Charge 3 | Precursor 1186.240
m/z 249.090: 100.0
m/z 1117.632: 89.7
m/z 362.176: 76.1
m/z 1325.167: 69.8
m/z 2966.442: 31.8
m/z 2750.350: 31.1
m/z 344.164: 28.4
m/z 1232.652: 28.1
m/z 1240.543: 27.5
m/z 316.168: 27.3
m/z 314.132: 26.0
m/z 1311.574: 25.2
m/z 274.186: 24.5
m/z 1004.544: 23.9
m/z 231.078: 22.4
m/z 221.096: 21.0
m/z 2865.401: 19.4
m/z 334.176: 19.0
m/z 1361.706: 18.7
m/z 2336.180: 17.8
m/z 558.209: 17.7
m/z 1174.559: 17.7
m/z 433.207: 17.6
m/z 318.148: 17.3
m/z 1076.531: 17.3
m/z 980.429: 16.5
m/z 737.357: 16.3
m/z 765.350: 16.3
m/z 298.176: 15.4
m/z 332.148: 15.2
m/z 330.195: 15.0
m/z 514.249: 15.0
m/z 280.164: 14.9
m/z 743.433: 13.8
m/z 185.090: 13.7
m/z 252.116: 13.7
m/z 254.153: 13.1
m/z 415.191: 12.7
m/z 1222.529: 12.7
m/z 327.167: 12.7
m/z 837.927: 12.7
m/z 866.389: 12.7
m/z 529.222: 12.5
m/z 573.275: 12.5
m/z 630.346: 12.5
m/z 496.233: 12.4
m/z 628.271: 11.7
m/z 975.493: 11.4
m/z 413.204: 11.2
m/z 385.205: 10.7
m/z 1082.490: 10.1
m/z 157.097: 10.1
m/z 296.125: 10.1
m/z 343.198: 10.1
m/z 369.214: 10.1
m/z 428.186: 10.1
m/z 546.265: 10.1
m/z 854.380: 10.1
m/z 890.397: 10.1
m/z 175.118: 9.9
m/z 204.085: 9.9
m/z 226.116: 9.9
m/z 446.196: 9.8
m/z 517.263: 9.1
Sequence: M[Oxidation]TIAGTTDTPTDVTNHPIPSEEDINFILNEVR [0.99]
Chemical formula: C152H242N40O56S
Theoretical neutral mass: 3555.7039 Da
Matched intensity: 66%
Bond coverage: 18 of 31
Neutral mass: 3555.698 Da
Residues the ladder does not order: M1-T2, G5-T6, P10-D12, V13-I18, P19-E21, N25-F26, N29-E30
Peaks accounted for: 175.118 = y1, 185.090 = b2-CH4SO, 221.096 = a2, 231.078 = b2-H2O, 249.090 = b2, 274.186 = y2, 296.125 = int DTP-H2O, 298.176 = b3-CH4SO, 314.132 = int DTP, 334.176 = a3, 343.198 = int TIAG, 344.164 = b3-H2O, 362.176 = b3, 369.214 = b4-CH4SO, 413.204 = int PTDV, 433.207 = b4, 514.249 = int PTDVT, 517.263 = y4, 573.275 = b6-H2O, 630.346 = y5, 737.357 = y12-NH3++, 743.433 = y6, 837.927 = y14++, 890.397 = b9-H2O, 1004.544 = y8, 1117.632 = y9, 1232.652 = y10, 1325.167 = y23++, 1361.706 = y11, 2336.180 = y20, 2750.350 = y24, 2865.401 = y25, 2966.442 = y26

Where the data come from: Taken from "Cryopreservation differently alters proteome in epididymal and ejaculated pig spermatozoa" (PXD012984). Sample organism: Sus scrofa domesticus. The sample: material: spermatozoa. Peptides were generated by digestion with trypsin. MS/MS acquired on TripleTOF 5600.